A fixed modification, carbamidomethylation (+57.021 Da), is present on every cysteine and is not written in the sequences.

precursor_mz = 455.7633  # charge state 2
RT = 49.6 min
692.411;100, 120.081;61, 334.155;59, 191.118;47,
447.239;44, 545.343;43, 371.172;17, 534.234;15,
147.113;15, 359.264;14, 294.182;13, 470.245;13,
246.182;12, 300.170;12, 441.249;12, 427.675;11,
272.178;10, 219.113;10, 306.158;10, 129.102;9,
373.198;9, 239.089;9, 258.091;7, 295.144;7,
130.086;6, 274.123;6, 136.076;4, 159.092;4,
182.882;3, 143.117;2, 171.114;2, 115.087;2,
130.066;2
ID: AFFWLVK
Confidence in the match: almost certain
Theoretical neutral mass: 909.5113 Da | Error: +0.9 ppm | Explained intensity: 78% | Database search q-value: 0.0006 | Observed mass: 909.512 Da | Order not fixed by the main ion series: A1-F2
What each peak is:
y1 147.113
y2 246.182
y3 359.264
y4 545.343
y5 692.411
b2 219.113
y1-H2O 129.102
y1-NH3 130.086
a2 191.118
int WL-CO 272.178
int FF 295.144
int WL 300.170
int FW-CO 306.158
int FW 334.155
int FWL 447.239
immonium F 120.081
immonium W 159.092

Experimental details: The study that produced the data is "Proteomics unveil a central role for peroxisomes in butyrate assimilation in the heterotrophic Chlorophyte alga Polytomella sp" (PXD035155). Material from Polytomella sp. SAG 198.80 was analysed. Conditions of this sample: strain: SAG 198.80; material: cells; medium: HBP medium with butyrate (1 gC/L); time: exponential growth phase. Digestion enzyme: trypsin. The mass spectrometer was Q Exactive HF.